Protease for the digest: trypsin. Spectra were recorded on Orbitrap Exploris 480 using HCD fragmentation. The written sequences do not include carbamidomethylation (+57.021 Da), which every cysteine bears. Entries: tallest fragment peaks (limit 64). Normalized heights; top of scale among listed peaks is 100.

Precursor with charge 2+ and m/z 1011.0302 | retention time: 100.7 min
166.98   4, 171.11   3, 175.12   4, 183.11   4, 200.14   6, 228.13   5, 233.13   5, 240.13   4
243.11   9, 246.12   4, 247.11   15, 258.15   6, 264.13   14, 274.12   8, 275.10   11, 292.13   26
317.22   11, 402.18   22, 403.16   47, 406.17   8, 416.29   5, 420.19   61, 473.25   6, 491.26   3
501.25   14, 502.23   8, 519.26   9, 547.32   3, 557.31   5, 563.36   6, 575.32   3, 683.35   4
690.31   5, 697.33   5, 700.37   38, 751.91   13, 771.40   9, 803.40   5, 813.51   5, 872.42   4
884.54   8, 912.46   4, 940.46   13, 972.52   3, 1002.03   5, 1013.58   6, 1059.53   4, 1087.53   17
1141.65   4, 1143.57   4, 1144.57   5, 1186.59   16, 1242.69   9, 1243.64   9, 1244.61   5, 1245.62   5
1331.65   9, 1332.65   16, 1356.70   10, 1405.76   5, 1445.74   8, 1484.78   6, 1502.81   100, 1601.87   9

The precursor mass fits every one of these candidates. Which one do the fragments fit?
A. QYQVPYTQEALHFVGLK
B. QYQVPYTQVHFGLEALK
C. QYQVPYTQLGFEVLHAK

Answer: A

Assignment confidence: 0.99
Peaks accounted for: y13 at 1502.81, b3 at 420.19, b3-NH3 at 403.16, b2 at 292.13, b3-H2O at 402.18, a2 at 264.13, b4-H2O at 501.25, y13(2+) at 751.91, b2-NH3 at 275.10, y3 at 317.22, y14 at 1601.87, y11 at 1242.69, b4 at 519.26, b2-H2O at 274.12, b4-NH3 at 502.23, y8 at 884.54, y5 at 563.36, y13-H2O at 1484.78, int(QV-CO) at 200.14, y9 at 1013.58, y12 at 1405.76, y7 at 813.51, b13(2+) at 803.40, int(PYTQEA) at 690.31, y4 at 416.29, int(QV) at 228.13, precursor-H2O(2+) at 1002.03, y10 at 1141.65, int(GL) at 171.11, a4 at 491.26